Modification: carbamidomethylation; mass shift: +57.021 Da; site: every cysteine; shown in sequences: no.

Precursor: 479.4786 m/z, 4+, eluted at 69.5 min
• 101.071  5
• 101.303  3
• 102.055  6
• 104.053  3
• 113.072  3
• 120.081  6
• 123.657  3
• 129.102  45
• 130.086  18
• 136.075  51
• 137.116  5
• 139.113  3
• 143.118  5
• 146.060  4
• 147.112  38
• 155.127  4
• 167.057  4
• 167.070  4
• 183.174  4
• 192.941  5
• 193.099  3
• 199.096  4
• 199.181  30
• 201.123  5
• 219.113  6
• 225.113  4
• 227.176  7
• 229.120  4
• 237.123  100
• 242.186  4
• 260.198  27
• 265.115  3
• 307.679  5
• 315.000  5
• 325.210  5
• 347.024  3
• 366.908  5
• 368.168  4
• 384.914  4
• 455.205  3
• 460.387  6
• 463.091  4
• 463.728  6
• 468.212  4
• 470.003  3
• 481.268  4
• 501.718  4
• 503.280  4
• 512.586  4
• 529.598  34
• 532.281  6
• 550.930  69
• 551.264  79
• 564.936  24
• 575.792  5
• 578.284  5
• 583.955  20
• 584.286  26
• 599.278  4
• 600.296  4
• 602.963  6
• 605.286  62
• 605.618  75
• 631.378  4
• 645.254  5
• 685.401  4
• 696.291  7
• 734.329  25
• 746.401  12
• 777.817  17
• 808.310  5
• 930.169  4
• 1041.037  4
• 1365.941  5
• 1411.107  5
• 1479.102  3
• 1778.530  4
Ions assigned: 147.112 y1 | 260.198 y2 | 503.280 y4 | 631.378 y5 | 746.401 y6 | 532.281 y9++ | 575.792 y10++ | 512.586 y13+++ | 550.930 y14+++ | 605.286 y15+++ | 265.115 b2 | 129.102 y1-H2O | 130.086 y1-NH3 | 242.186 y2-H2O | 307.679 y5-NH3++ | 237.123 a2 | 201.123 int. ID-CO | 229.120 int. ID | 102.055 E immonium | 104.053 M immonium | 136.075 Y immonium | 551.264 y14+++ M+1 | 605.618 y15+++ M+1
Interpretation: TYDRDNSGM[Oxidation]IDKNELK 0.99
Mods: oxidation on M9
Precursor error: +3.3 ppm
Matched intensity: 62%
Source protein: Programmed cell death protein 6 (PDCD6, O75340)
Protein positions: 101-116
Organism: Homo sapiens
Neutral mass: 1913.885 Da
Stretches of unproven order: R4-N6, G8-I10, N13-E14

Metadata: Biological source: Homo sapiens. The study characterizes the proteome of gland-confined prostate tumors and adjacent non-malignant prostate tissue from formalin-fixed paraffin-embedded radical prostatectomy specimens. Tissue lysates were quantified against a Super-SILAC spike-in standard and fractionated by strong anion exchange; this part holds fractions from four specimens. Sample conditions: material: prostate tissue (FFPE); method: Super-SILAC spike-in, Q Exactive; extract: whole cell protein extract, FASP, SAX fractionated. Proteins were digested with trypsin. Ions fragmented via HCD.